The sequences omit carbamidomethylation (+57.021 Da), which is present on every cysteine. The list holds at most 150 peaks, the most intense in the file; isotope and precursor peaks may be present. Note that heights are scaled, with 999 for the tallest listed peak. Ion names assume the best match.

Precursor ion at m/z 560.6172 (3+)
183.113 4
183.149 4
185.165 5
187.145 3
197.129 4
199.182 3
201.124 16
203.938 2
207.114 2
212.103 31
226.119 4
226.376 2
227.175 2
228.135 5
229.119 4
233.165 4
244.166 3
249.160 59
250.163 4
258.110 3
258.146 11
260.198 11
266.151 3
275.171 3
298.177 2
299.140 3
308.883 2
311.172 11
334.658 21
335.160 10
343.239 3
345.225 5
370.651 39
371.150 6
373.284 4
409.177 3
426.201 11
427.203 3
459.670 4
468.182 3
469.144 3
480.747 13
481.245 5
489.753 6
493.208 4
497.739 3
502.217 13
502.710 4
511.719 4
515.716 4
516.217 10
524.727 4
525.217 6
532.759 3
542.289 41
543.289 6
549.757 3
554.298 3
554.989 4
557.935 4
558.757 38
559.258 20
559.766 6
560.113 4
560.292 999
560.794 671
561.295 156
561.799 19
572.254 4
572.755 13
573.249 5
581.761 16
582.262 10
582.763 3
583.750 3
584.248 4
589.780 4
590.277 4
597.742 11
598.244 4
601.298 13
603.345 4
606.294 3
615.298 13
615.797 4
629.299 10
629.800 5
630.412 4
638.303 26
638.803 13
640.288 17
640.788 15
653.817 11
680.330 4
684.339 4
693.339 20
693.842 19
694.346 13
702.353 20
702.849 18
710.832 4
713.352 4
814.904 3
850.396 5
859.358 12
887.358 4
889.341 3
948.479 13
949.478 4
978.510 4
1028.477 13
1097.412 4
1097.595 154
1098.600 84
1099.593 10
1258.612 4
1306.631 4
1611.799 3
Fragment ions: nothing assigned
Top candidate: none found
Measured neutral mass: 1678.830 Da

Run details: Proteomics of empty E. coli prey bdelloplasts left after predation by a Bdellovibrio bacteriovorus mutant lacking the MIDAS adhesin gene bd0875. The aim was to show that predator proteins secreted during failed invasion remain in the dead prey. A single enriched sample was analysed. The sample: organism: Escherichia coli prey with Bdellovibrio bacteriovorus predator; strain: B. bacteriovorus HD100 Δbd0875 on E. coli S17-1; material: empty bdelloplasts enriched by Percoll gradient; genotype: predator deletion of bd0875 (MIDAS adhesin). Proteolytic enzyme: trypsin. The measurements used Q Exactive as the mass spectrometer and HCD for fragmentation.